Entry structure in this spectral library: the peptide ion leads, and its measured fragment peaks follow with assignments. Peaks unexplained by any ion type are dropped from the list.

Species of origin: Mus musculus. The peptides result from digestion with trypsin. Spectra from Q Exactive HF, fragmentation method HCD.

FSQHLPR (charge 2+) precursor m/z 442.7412
101.071 28 imm Q
110.072 53 imm H
112.087 8 imm R-NH3
120.081 100 imm F
175.119 28 y1
207.112 22 a2
216.099 7 internal SQ
235.107 6 b2
251.149 8 internal HL
255.146 10 y2-NH3
261.661 28 y4++
272.172 52 y2
317.177 21 y5-NH3++
325.690 7 y5++
369.206 30 y6++
385.257 35 y3
433.737 9 precursor-H2O++
522.315 63 y4
633.346 9 y5-NH3
650.374 23 y5
737.407 25 y6
ID confidence: 0.99

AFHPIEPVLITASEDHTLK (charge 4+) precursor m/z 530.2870
102.055 15 imm E
110.072 36 imm H
120.081 75 imm F
129.102 40 y1-H2O
130.086 31 y1-NH3
147.113 48 y1
191.118 30 a2
219.112 24 b2
356.171 66 b3
396.706 34 b7++
415.201 22 y7++
450.724 22 y8++
492.240 15 y9-H2O++
498.305 18 y4
501.247 41 y9++
695.349 100 b6
829.403 63 y7
891.470 44 b8
900.441 38 y8
1001.489 63 y9
ID confidence: 0.99

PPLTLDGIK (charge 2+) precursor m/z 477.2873
129.102 31 y1-H2O
130.086 39 y1-NH3
147.113 62 y1
167.118 6 a2
183.149 38 internal PL-CO
187.144 2 internal LT-CO
195.113 7 b2
211.144 20 internal PL
215.139 3 internal LT
260.197 3 y2
294.182 4 internal PLT-H2O
308.197 10 b3
312.191 10 internal PLT
317.218 47 y3
330.167 2 internal TLD
371.227 2 y7-H2O++
387.185 4 internal TLDG
391.236 3 b4-H2O
409.247 7 b4
419.755 18 y8-H2O++
425.276 2 internal PLTL
428.760 80 y8++
432.244 10 y4
468.283 4 precursor-H2O++
504.317 3 b5-H2O
540.302 18 internal PLTLD
545.330 12 y5
597.325 7 internal PLTLDG
619.347 4 b6-H2O
628.370 2 y6-H2O
637.355 26 b6
646.376 64 y6
666.380 3 a7
676.367 7 b7-H2O
694.376 13 b7
741.452 4 y7-H2O
759.460 42 y7
779.466 18 a8
807.461 9 b8
838.501 7 y8-H2O
856.513 100 y8
ID confidence: 0.99

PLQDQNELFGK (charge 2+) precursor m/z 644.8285
101.071 20 imm Q
102.055 17 imm E
120.081 21 imm F
129.102 41 y1-H2O
130.086 22 y1-NH3
147.113 40 y1
183.149 100 a2
186.123 17 y2-H2O
204.134 45 y2
211.144 37 b2
242.150 10 internal LQ
244.092 11 internal QD
339.202 20 b3
351.203 43 y3
454.227 13 b4
464.287 17 y4
487.179 9 internal DQNE
530.758 8 y9-H2O++
636.323 9 precursor-NH3++
707.368 11 y6
818.409 8 y7-NH3
825.378 9 b7
835.432 11 y7
950.458 33 y8
1060.511 10 y9-H2O
1061.487 28 y9-NH3
1078.516 42 y9
1191.591 18 y10
ID confidence: 0.99

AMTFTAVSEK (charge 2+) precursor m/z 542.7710
104.054 17 imm M
120.081 19 imm F
129.102 32 y1-H2O
130.087 18 y1-NH3
147.113 40 y1
175.090 100 a2
203.084 39 b2
304.133 16 b3
363.187 48 y3
432.724 24 y8-H2O++
462.257 20 y4
498.249 12 y9-H2O++
533.296 24 y5
634.340 70 y6
781.414 42 y7
882.457 69 y8
ID confidence: 0.99